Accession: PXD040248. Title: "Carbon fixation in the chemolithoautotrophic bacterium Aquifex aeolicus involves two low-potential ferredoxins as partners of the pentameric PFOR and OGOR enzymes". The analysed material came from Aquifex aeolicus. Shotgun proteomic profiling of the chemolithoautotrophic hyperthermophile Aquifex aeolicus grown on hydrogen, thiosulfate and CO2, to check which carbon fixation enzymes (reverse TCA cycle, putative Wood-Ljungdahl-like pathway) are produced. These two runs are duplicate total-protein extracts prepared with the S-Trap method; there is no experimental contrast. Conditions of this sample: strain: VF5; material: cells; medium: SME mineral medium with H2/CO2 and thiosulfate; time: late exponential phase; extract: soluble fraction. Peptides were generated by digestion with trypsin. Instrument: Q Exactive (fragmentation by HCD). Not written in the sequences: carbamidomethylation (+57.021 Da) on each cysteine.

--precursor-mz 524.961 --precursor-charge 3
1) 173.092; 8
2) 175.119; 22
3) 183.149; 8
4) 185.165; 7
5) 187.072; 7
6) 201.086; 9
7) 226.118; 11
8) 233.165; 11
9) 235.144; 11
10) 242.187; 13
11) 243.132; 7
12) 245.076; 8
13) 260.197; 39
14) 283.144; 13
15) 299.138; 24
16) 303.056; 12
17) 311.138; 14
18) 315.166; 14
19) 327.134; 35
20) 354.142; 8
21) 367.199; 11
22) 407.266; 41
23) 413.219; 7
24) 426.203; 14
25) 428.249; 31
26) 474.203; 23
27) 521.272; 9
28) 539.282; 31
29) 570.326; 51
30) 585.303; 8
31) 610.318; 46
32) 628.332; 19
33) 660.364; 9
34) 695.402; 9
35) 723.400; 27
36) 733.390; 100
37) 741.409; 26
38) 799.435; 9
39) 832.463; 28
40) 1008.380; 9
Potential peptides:
  EAIKDALVYYFLK: secure, 99%
Modifications: none
Chemical formula: C77H117N15O20
Share of listed intensity explained: 79%
Bond coverage: 7 of 12
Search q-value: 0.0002
Source protein: Uncharacterized protein aq_755 (aq_755, O66957)
Fragment ions:
y5 733.390
y4 570.326
b6-18 610.318
y3 407.266
y2 260.197
internal YY 327.134
internal AIKD 428.249
b5-18 539.282
y6 832.463
b7-18 723.400
b7 741.409
internal YY-28 299.138
internal YYF 474.203
b6 628.332
internal YF 311.138
internal VYY 426.203
internal KDA 315.166
internal YF-28 283.144
y2-18 242.187
y5^2 367.199
b2 201.086
a2 173.092
internal DA 187.072